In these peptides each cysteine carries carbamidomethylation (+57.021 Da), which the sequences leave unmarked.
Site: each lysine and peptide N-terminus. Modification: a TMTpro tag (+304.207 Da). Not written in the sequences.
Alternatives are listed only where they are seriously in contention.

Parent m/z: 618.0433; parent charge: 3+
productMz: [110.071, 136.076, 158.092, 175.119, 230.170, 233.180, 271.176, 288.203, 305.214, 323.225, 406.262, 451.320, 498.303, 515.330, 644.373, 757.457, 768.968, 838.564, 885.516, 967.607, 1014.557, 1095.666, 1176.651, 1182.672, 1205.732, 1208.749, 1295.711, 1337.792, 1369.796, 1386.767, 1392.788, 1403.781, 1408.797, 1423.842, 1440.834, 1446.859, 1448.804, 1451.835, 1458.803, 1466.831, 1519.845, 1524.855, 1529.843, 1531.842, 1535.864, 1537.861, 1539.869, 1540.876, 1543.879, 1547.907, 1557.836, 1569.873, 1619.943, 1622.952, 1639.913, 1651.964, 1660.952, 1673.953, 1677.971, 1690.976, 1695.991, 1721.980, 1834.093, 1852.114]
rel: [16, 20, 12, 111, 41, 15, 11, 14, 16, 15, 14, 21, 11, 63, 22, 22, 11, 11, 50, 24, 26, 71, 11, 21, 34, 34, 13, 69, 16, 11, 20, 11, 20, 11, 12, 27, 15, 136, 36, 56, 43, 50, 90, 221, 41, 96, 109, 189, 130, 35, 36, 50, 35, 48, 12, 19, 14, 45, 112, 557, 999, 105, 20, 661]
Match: TKEQIENLLR
Assignment confidence: very strong, 99%
Other candidates: -
Formula: C69[13C]14H144N18[15N]4O24 | Calculated monoisotopic mass: 1851.1075 Da | Matched intensity: 29% | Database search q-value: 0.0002 | Protein match: RCG40012, isoform CRA_a (Pgm2l1, A6I6M0) | Neutral mass: 1851.108 Da | Order not fixed by the main ion series: none
Explained peaks: y1-NH3 158.092, y1 175.119, y2-NH3 271.176, y2 288.203, intact tag 305.214, b1 406.262, y4-NH3 498.303, y4 515.330, y5 644.373, y6 757.457, b2 838.564, y7 885.516, b3 967.607, y8 1014.557, b4 1095.666, b5 1208.749, b6 1337.792, a7 1423.842, y9 1446.859, b7 1451.835, p 1852.114

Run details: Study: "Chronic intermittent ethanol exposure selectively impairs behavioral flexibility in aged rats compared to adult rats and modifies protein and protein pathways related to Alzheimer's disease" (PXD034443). Organism of origin: Rattus norvegicus. The digestion used trypsin. Analysis was carried out on Q Exactive HF.